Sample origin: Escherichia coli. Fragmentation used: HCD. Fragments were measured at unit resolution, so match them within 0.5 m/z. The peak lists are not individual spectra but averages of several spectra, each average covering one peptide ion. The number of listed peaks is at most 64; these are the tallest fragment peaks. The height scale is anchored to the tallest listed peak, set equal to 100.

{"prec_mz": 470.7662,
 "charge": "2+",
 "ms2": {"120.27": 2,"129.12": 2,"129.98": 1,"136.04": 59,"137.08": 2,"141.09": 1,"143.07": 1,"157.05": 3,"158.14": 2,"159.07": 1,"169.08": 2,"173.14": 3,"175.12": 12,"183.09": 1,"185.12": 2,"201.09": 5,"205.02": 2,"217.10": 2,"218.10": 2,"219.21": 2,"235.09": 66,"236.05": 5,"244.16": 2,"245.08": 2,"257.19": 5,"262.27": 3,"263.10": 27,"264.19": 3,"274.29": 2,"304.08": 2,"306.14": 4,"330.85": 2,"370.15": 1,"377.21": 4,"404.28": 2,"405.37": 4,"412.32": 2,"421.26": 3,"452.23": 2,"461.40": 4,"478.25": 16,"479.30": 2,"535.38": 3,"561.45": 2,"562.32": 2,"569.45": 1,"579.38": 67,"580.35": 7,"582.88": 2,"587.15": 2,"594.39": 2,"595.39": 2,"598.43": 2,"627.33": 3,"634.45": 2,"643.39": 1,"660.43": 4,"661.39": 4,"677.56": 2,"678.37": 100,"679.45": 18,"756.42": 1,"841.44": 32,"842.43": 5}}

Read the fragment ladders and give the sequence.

Precursor record: m/z 470.7662 | charge 2+ | neutral mass 939.518 Da.

Reading the y ions from the C-terminus, with water plus a proton (19.018) as the start:
y1 175.12: +156.10 = R
y3 421.26: +246.14 = a gap that could be D + M, or F + V, or M(+15.99) + V
y4 478.25: +56.99 = G
y5 579.38: +101.13 = T
y6 678.37: +98.99 = V
y7 841.44: +163.07 = Y
From the end of the y ladder to the whole peptide (MH+): 99.09 = V

Sequence with mass gaps: VYVTG[246.14]R.

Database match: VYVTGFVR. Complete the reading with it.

The gap of 246.14 is FV, calculated 246.137.
Total: 939.518 Da calculated, 939.518 Da from the precursor.

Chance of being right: 99%
Fragment annotation:
imm Y	136.04
y1-H2O	157.05
y1	175.12
a2	235.09
y2-NH3	257.19
b2	263.10
y3-NH3	404.28
y3	421.26
y4	478.25
y4+i	479.30
y5-NH3	562.32
y5	579.38
y5+i	580.35
y6-H2O	660.43
y6-NH3	661.39
y6	678.37
y6+i	679.45
y7	841.44
y7+i	842.43